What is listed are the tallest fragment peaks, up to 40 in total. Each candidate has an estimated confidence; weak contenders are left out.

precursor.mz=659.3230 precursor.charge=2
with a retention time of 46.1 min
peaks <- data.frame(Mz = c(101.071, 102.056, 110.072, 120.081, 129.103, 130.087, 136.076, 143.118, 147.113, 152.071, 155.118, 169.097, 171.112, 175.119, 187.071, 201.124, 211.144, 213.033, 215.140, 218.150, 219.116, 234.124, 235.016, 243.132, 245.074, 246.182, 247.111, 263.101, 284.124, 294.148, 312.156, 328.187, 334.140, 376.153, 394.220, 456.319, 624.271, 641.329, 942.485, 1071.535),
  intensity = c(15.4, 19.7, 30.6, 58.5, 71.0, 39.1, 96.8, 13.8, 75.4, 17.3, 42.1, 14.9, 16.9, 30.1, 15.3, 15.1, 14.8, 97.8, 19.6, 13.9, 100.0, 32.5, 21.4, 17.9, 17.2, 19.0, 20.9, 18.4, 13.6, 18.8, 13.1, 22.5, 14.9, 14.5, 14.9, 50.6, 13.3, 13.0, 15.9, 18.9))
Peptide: M[+15.9949]VENDEQPLVK (0.99)
Intensity explained: 40%
Bonds covered: 5 of 10
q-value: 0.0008
From protein: Peroxisomal biogenesis factor 3 (prx-3, Q18028)
Protein positions: 303-313
Stretches of unproven order: M1-V2, N4-Q7, P8-L9
Fragment annotation: Imm-Q at 101.071, Imm-E at 102.056, y1-H2O at 129.103, y1-NH3 at 130.087, y1 at 147.113, a2 at 219.116, y2 at 246.182, b2 at 247.111, b3-CH4SO at 312.156, b3 at 376.153, y4 at 456.319, y8 at 942.485, y9 at 1071.535

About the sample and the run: Species listed for the study: Caenorhabditis elegans and Homo sapiens. Digestion protease: trypsin. For these measurements the instrument was Q Exactive HF and fragmentation was done by HCD.